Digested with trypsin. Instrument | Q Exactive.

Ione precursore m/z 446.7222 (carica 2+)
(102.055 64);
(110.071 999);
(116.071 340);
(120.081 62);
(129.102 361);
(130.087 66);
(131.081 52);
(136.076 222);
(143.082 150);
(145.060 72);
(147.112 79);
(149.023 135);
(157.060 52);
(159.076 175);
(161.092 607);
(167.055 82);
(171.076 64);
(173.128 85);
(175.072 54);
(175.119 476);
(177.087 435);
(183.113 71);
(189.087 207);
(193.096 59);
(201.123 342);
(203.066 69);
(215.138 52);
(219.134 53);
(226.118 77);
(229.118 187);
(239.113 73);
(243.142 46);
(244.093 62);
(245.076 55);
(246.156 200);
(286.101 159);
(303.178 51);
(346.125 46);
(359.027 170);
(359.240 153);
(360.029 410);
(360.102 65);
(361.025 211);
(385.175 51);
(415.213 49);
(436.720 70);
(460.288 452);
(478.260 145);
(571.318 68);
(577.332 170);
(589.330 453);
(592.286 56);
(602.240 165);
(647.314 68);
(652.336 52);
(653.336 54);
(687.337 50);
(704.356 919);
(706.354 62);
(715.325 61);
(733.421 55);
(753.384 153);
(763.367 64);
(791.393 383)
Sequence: TSDETLAR, very strong
PTMs: none
Molecular formula: C35H61N11O16
Calculated mass: 891.4298 Da
Precursor error: +0.1 ppm
Explained intensity: 38%
Order not fixed by the main ion series: none
Ion assignments:
* 175.119 = y(1)
* 246.156 = y(2)
* 359.240 = y(3)
* 460.288 = y(4)
* 589.330 = y(5)
* 704.356 = y(6)
* 791.393 = y(7)
* 189.087 = b(2)
* 571.318 = y(5)-H2O
* 171.076 = b(2)-H2O
* 286.101 = b(3)-H2O
* 161.092 = a(2)
* 346.125 = int DET
* 102.055 = Imm-E